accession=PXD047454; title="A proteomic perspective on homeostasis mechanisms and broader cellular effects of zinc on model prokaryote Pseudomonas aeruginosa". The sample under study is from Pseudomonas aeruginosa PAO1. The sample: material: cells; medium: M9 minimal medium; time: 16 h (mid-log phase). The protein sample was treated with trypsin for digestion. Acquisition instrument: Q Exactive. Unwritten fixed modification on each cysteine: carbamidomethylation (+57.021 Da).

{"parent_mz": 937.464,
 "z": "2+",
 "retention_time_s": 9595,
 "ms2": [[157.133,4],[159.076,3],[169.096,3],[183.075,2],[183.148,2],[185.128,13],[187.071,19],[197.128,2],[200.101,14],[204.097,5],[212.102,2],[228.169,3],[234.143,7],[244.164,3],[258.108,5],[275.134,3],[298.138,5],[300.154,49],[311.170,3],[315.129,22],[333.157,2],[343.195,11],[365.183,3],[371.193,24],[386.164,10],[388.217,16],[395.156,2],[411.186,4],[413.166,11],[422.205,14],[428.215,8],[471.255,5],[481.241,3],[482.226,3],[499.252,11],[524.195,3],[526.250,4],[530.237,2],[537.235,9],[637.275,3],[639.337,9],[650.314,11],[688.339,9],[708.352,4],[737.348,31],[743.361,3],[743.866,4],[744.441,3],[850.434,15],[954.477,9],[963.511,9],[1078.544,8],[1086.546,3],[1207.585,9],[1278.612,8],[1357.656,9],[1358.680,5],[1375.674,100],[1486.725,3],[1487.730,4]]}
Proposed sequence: LADAQPAEDLLSLDGMSK
Confidence: very high
Other candidates: none in contention
Modified residues: none | Formula: C79H132N20O30S | Cleavages seen: 15 of 17 | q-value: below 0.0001 | Protein's organism: Pseudomonas aeruginosa | Observed mass: 1872.913 Da | Stretches of unproven order: L1-A2, S17-K18
Marked peaks: y2 +SK at 234.143 | y3 +M at 365.183 | y4 +G at 422.205 | y5 +D at 537.235 | y6 +L at 650.314 | y7 +S at 737.348 | y8 +L at 850.434 | y9 +L at 963.511 | y10 +D at 1078.544 | y11 +E at 1207.585 | y12 +A at 1278.612 | y13 +P at 1375.674 | y13 2+ at 688.339 | b2 +LA at 185.128 | b3 +D at 300.154 | b4 +A at 371.193 | b5 +Q at 499.252 | y13-H2O at 1357.656 | y14-NH3 at 1486.725 | y14-H2O 2+ at 743.361 | y14-NH3 2+ at 743.866 | b5-H2O at 481.241 | b5-NH3 at 482.226 | a2 at 157.133 | a4 at 343.195 | a5 at 471.255 | internal-AD-CO at 159.076 | internal-PA at 169.096 | internal-AD at 187.071 | internal-AQ at 200.101 | internal-ADA at 258.108 | internal-PAE at 298.138 | internal-DAQ at 315.129 | internal-ADAQ at 386.164 | internal-PAED at 413.166 | internal-PAEDL at 526.250 | y14-NH3 M+1 at 1487.730